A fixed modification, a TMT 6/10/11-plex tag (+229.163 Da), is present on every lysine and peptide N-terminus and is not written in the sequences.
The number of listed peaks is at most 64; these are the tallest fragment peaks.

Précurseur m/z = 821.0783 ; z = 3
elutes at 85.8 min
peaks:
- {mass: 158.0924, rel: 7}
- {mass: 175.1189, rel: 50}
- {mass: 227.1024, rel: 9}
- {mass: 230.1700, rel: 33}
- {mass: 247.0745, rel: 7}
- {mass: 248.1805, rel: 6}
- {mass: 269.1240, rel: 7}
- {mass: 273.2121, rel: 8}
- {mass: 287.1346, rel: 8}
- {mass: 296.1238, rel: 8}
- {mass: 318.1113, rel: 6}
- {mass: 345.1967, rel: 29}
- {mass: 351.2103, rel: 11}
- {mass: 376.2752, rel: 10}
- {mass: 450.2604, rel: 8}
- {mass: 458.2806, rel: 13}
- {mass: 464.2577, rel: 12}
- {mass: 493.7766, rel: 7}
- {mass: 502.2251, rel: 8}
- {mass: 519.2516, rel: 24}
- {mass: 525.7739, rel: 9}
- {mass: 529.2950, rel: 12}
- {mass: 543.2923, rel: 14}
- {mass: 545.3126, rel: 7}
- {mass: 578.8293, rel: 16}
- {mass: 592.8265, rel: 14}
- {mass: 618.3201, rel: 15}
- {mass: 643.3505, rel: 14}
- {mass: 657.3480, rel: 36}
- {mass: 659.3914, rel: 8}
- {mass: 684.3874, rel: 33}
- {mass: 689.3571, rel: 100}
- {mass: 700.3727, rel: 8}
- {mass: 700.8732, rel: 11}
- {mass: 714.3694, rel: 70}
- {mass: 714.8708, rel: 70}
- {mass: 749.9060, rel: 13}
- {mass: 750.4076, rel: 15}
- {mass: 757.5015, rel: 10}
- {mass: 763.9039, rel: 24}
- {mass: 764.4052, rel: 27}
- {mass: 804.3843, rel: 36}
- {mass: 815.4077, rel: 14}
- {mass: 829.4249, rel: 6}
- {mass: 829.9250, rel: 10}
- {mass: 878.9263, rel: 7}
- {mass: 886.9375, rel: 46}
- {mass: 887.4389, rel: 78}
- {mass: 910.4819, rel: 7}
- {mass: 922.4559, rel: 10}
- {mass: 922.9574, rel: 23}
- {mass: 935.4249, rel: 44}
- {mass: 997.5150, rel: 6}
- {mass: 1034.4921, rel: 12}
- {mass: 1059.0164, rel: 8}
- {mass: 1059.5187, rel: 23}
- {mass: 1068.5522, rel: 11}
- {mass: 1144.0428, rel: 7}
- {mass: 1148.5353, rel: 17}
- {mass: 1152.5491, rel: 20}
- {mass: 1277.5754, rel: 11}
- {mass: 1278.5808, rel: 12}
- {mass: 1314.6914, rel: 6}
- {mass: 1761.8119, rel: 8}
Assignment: DISRPESAVENVMDAVGSAER
Probability correct: 99%
Modifications: only the fixed ones
Elemental formula: C98[13C]4H170N29[15N]O38S
Calculated monoisotopic mass: 2460.2118 Da
Error: +0.5 ppm
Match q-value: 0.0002
Species: Drosophila melanogaster
Measured neutral mass: 2460.213 Da
Peak labels: y1-NH3 (158.0924), y1 (175.1189), int. PE (227.1024), cleaved tag (230.1700), int. MD (247.0745), y2-NH3 (287.1346), int. MDA (318.1113), b1 (345.1967), b4 2+ (351.2103), b2 (458.2806), b6 2+ (464.2577), y5-NH3 (502.2251), y5 (519.2516), b8 2+ (543.2923), b3 (545.3126), b9 2+ (592.8265), y6 (618.3201), b10 2+ (657.3480), b4-NH3 (684.3874), y7 (689.3571), b11 2+ (714.3694), b11 2+ M+1 (714.8708), b12 2+ (763.9039), b12 2+ M+1 (764.4052), y8 (804.3843), prec-NH3 3+ (815.4077), b13 2+ (829.4249), b13 2+ M+1 (829.9250), b14 2+ (886.9375), b14 2+ M+1 (887.4389), b6-NH3 (910.4819), b15 2+ (922.4559), y9 (935.4249), b7-NH3 (997.5150), y10 (1034.4921), y20 2+ (1059.0164), b8-NH3 (1068.5522), y11 (1148.5353), y12 (1277.5754), y12 M+1 (1278.5808)

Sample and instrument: Species of origin: Drosophila melanogaster. Enzyme: trypsin. Spectra were acquired by HCD fragmentation; the instrument was Orbitrap Fusion.